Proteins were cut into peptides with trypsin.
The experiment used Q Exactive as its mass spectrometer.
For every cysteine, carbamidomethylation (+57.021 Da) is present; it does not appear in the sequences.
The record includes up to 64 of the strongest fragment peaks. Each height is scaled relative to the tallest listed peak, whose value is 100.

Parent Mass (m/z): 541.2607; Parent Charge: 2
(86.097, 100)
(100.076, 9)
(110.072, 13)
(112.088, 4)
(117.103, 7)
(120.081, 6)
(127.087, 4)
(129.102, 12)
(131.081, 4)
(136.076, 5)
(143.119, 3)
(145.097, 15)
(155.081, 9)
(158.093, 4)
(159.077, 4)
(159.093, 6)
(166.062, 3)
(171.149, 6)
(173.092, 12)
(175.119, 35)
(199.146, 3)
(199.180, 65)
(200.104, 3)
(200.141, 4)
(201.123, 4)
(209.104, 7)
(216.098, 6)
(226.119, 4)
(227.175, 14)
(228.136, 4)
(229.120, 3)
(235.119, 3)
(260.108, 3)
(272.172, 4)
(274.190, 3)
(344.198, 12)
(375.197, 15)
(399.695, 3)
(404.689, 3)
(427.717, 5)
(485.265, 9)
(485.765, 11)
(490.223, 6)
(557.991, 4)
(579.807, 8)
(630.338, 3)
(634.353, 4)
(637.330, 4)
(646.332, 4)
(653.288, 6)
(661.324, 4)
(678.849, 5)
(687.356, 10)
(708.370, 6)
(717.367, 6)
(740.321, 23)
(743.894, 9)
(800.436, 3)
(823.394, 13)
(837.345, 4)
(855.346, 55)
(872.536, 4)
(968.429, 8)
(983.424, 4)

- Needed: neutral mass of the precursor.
  Applying (m/z − 1.00728) × 2 yields 1080.507 Da.

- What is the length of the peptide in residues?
  Number of residues: 9.

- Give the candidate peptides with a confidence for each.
  LLDSYDAER
Estimated probability: 99%

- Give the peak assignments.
  86.097 [immonium L/I] | 112.088 [immonium R-NH3] | 136.076 [immonium Y] | 158.093 [y1-NH3] | 175.119 [y1] | 199.180 [a2] | 201.123 [internal LD-CO] | 227.175 [b2] | 229.120 [internal LD] | 375.197 [y3] | 490.223 [y4] | 653.288 [y5] | 740.321 [y6] | 837.345 [y7-H2O] | 855.346 [y7] | 968.429 [y8]